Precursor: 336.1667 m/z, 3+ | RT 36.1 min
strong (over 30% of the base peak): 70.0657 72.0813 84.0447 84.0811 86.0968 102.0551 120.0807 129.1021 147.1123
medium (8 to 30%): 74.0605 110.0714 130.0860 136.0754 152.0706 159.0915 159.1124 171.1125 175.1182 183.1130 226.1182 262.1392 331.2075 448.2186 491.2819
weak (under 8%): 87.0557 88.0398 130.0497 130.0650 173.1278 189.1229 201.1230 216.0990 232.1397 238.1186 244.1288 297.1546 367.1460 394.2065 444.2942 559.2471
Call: VATTGEWDK 95%
Error: +1.5 ppm | Bond coverage: 4 of 8 | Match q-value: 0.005 | Protein match: Pyruvate decarboxylase isozyme 1 (PDC1, P06169) | Location: 512-520 | Precursor neutral mass: 1005.478 Da | Order not shown by the fragments: V1-A2, T3-E6
Fragment annotation:
72.0813: Imm-V
84.0811: Imm-K-NH3
129.1021: y1-H2O
147.1123: y1
102.0551: Imm-E
84.0447: Imm-E-H2O
130.0860: y1-NH3
448.2186: y3
262.1392: y2
159.0915: Imm-W
171.1125: b2
74.0605: y1^2
88.0398: Imm-D
216.0990: y3-NH3^2
559.2471: y4-H2O
244.1288: y2-H2O

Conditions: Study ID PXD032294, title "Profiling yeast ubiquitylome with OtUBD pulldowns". Organism: Saccharomyces cerevisiae. Sample details: material: whole cell lysate, affinity pulldown eluate; medium: YPD; time: mid-exponential phase. Proteins were subjected to digestion with trypsin. The experiment used Q Exactive as its mass spectrometer.